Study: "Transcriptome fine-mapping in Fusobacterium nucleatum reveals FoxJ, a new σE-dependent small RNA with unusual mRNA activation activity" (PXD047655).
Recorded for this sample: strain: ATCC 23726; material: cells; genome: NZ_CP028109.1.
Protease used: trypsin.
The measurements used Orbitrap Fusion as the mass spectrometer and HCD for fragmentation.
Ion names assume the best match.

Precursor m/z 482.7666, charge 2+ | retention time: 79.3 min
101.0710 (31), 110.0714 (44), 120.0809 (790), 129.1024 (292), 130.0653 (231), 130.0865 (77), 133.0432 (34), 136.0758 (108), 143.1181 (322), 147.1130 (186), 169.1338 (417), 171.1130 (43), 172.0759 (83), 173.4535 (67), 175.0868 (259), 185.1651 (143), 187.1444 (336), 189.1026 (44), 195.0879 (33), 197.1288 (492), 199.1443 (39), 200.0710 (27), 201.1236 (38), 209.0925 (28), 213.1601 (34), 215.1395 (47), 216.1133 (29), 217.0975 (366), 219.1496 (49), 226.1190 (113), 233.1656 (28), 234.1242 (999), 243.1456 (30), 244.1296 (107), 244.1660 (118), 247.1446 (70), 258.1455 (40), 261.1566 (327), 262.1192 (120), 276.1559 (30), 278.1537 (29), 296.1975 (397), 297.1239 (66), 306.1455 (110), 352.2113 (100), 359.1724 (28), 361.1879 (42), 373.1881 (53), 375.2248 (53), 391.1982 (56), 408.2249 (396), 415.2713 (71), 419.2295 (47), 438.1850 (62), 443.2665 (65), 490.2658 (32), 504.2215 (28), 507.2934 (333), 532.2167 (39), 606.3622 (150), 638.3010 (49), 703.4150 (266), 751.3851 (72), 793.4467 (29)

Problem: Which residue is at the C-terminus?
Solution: Lysine (K)

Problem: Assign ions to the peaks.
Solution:
| m/z | ion |
|---|---|
| 147.1130 | y1 |
| 261.1566 | y2 |
| 408.2249 | y3 |
| 507.2934 | y4 |
| 606.3622 | y5 |
| 703.4150 | y6 |
| 352.2113 | y6(2+) |
| 262.1192 | b2 |
| 359.1724 | b3 |
| 129.1024 | y1-H2O |
| 130.0865 | y1-NH3 |
| 243.1456 | y2-H2O |
| 244.1296 | y2-NH3 |
| 391.1982 | y3-NH3 |
| 490.2658 | y4-NH3 |
| 234.1242 | a2 |
| 169.1338 | int. PV-CO |
| 197.1288 | int. PV |
| 199.1443 | int. VV |
| 219.1496 | int. VF-CO |
| 247.1446 | int. VF |
| 296.1975 | int. PVV |
| 361.1879 | int. VFN |
| 443.2665 | int. FPVV |
| 120.0809 | Imm-F |

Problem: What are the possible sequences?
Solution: NFPVVFNK
Match confidence: near certain